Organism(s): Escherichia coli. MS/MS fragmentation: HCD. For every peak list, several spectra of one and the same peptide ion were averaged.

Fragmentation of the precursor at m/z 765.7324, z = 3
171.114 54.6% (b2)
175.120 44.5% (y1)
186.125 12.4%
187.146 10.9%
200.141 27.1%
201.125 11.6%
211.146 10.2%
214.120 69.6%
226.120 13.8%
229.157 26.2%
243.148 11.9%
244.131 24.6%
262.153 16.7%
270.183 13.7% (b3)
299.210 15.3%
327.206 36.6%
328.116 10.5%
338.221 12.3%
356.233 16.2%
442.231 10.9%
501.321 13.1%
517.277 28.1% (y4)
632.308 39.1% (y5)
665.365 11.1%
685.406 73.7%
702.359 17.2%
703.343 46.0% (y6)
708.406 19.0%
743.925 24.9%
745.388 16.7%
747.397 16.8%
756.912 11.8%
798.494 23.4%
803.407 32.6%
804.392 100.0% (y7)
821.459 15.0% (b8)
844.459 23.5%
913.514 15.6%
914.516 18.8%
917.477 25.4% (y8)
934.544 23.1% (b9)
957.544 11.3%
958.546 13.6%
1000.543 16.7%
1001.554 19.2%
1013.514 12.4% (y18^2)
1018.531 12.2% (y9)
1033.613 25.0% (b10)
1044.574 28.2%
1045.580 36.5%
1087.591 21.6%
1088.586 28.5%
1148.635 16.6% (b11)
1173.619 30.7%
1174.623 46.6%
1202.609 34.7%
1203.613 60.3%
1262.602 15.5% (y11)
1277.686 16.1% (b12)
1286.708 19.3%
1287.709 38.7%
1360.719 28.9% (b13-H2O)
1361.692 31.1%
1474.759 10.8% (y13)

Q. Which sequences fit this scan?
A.
#1 VAVTELAHIVDETLTAN(deam)NLDR: probable
#2 VAVTELAHIVDETLTANN(deam)LDR: outside chance
The peaks do not settle the modification site.

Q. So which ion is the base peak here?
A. What appears at m/z 804.392 is y7, namely the last 7 residues (TANNLDR), charge 1+.

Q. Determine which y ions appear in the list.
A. y1, y4, y5, y6, y7, y8, y9, y11, y13 and y18.